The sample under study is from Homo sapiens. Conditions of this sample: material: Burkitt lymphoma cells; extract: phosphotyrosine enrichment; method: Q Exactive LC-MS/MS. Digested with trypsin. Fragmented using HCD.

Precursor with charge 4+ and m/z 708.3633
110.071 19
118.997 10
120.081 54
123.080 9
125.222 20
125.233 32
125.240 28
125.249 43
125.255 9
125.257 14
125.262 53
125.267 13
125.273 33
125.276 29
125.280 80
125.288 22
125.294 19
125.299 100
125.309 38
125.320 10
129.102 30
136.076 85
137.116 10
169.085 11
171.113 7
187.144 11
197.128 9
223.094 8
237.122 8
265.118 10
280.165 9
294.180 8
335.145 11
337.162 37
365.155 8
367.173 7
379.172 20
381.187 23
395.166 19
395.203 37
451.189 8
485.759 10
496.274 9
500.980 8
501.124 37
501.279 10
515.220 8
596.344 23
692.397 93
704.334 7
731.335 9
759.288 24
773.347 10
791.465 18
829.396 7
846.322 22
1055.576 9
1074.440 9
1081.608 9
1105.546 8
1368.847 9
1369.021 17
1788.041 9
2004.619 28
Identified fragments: 120.081 = F immonium; 129.102 = y1-H2O+; 136.076 = Y immonium; 294.180 = y2+; 496.274 = y4+; 515.220 = b4+; 692.397 = y6+; 731.335 = b12++; 759.288 = b6+; 773.347 = b13-NH3++; 791.465 = y7+; 829.396 = b14-H2O++; 846.322 = b7+; 1055.576 = y9+
Hits:
#1 RNEDEDSPNKLYTLVTYVPVTTFK as its M+1 isotope: strong
Modified residues: none
Elemental formula: C127H197N31O42
Monoisotopic mass: 2828.4232 Da
Explained intensity: 27%
Protein match: Large ribosomal subunit protein eL31 (RPL31, P62899)
Residues: 92-115
Taxon: Homo sapiens
Precursor neutral mass: 2829.424 Da (M+1 peak)
Stretches of unproven order: R1-D4, E5-D6, P8-Y12, T13-V15, T16-Y17, P19-V20, F23-K24